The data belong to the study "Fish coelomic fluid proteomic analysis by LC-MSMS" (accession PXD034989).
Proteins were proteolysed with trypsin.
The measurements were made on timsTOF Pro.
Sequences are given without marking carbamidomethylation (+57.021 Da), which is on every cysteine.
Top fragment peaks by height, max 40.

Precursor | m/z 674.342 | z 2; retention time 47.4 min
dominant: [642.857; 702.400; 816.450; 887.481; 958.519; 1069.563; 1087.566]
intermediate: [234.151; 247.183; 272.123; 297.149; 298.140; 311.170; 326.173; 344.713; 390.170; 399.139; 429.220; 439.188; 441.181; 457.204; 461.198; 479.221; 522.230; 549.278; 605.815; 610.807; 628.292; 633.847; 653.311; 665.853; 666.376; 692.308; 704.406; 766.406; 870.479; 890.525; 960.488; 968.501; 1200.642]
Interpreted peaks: 702.400 is y6, 816.450 is y7, 887.481 is y8, 958.519 is y9, 1087.566 is y10, 1200.642 is y11, 390.170 is b3, 461.198 is b4, 1069.563 is y10-H2O, 326.173 is b3-CH4SO, 272.123 is int. EAA
Peptide: M[+15.9949]LEAANAELELK, 0.99
Chemical formula: C57H98N14O21S
Calculated mass: 1346.6752 Da
Intensity explained: 47%
Backbone bonds with an ion: 6 of 11
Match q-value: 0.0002
Order not fixed by the main ion series: A7-K12